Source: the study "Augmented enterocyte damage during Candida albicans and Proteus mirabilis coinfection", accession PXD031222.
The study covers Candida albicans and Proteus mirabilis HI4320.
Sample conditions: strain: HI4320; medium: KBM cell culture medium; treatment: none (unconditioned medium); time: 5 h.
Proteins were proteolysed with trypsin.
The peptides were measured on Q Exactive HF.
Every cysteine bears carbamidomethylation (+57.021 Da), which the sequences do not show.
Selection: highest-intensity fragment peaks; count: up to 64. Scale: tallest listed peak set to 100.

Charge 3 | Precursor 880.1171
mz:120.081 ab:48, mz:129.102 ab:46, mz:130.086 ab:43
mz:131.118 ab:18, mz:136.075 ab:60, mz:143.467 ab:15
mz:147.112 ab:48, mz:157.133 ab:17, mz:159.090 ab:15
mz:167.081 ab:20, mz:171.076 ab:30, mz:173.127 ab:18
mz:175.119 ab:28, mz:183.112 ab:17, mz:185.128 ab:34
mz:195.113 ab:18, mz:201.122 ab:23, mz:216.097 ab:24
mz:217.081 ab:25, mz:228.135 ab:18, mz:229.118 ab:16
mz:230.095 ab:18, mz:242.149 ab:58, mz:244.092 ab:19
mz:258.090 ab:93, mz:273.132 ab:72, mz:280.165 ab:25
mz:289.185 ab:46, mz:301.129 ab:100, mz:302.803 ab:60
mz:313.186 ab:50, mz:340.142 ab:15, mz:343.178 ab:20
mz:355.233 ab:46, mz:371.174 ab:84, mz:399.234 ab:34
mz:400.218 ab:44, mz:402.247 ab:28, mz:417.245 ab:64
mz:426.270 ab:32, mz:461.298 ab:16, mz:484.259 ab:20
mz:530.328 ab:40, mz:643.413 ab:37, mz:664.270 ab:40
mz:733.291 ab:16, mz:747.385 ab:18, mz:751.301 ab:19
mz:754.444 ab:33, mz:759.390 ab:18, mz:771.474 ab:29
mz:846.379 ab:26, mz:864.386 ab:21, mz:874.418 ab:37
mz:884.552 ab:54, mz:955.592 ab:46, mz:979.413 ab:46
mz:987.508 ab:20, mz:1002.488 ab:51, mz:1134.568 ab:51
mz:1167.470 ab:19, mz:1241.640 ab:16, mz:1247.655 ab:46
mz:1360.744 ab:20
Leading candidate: HYSFESLDTSNTTSLALQLIQAAK (99%)
Modified residues: none; Chemical formula: C116H184N30O40; Calculated mass: 2637.3286 Da; Intensity explained: 60%; Bond coverage: 13 of 23; Species: Proteus mirabilis; Order taken from the database: H1-Y2, S3-E5, T9-L15
Matched peaks:
mz:120.081 ab:48 imm(F), mz:129.102 ab:46 y1-H2O, mz:130.086 ab:43 y1-NH3
mz:131.118 ab:18 ?, mz:136.075 ab:60 imm(Y), mz:143.467 ab:15 ?
mz:147.112 ab:48 y1, mz:157.133 ab:17 internal-LA-CO, mz:159.090 ab:15 ?
mz:167.081 ab:20 ?, mz:171.076 ab:30 ?, mz:173.127 ab:18 ?
mz:175.119 ab:28 ?, mz:183.112 ab:17 ?, mz:185.128 ab:34 internal-LA
mz:195.113 ab:18 ?, mz:201.122 ab:23 y2-NH3, mz:216.097 ab:24 internal-NT
mz:217.081 ab:25 internal-ES, mz:228.135 ab:18 ?, mz:229.118 ab:16 internal-LD
mz:230.095 ab:18 ?, mz:242.149 ab:58 internal-LQ, mz:244.092 ab:19 ?
mz:258.090 ab:93 ?, mz:273.132 ab:72 a2, mz:280.165 ab:25 ?
mz:289.185 ab:46 y3, mz:301.129 ab:100 b2, mz:302.803 ab:60 ?
mz:313.186 ab:50 internal-ALQ, mz:340.142 ab:15 ?, mz:343.178 ab:20 ?
mz:355.233 ab:46 internal-LQL, mz:371.174 ab:84 ?, mz:399.234 ab:34 y4-H2O
mz:400.218 ab:44 y4-NH3, mz:402.247 ab:28 ?, mz:417.245 ab:64 y4
mz:426.270 ab:32 internal-LALQ, mz:461.298 ab:16 ?, mz:484.259 ab:20 ?
mz:530.328 ab:40 y5, mz:643.413 ab:37 y6, mz:664.270 ab:40 b5
mz:733.291 ab:16 b6-H2O, mz:747.385 ab:18 ?, mz:751.301 ab:19 b6
mz:754.444 ab:33 y7-NH3, mz:759.390 ab:18 ?, mz:771.474 ab:29 y7
mz:846.379 ab:26 b7-H2O, mz:864.386 ab:21 b7, mz:874.418 ab:37 ?
mz:884.552 ab:54 y8, mz:955.592 ab:46 y9, mz:979.413 ab:46 b8
mz:987.508 ab:20 ?, mz:1002.488 ab:51 ?, mz:1134.568 ab:51 ?
mz:1167.470 ab:19 ?, mz:1241.640 ab:16 ?, mz:1247.655 ab:46 ?
mz:1360.744 ab:20 ?
Probably mixed in: AAPCIIFIDEIDAVGR, charge 2, m/z 880.46; its peaks: y1 175.119, y4 402.247, y8 874.418, y9 987.508, y10 1134.568, y11 1247.655, y12 1360.744